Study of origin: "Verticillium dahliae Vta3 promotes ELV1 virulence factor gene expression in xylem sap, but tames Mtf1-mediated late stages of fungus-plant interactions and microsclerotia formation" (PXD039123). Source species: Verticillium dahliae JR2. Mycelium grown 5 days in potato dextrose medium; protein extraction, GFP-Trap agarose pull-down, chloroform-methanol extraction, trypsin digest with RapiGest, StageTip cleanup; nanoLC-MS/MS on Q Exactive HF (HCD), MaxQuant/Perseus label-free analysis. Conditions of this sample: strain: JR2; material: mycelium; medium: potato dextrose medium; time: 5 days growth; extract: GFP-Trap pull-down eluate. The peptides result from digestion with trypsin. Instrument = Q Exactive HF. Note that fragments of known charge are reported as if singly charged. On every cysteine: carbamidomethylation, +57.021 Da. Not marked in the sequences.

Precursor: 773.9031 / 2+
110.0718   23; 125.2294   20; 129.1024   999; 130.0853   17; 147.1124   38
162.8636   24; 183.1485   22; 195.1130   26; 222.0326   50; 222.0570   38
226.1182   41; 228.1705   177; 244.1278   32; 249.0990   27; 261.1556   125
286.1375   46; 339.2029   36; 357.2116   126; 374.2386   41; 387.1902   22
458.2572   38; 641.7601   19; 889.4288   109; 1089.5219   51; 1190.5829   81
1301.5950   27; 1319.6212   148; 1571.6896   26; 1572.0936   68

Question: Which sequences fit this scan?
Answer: VKETSIEQEELNK
Reliability: 0.99

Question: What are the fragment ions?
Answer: 129.1024 (y1-H2O); 130.0853 (y1-NH3); 147.1124 (y1); 228.1705 (b2); 244.1278 (y2-NH3); 261.1556 (y2); 339.2029 (b3-H2O); 357.2116 (b3); 374.2386 (y3); 458.2572 (b4); 889.4288 (y7); 1089.5219 (y9); 1190.5829 (y10); 1319.6212 (y11)

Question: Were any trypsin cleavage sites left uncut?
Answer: Yes; the enzyme missed 1, after K2.

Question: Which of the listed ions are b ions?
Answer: b2, b3 and b4.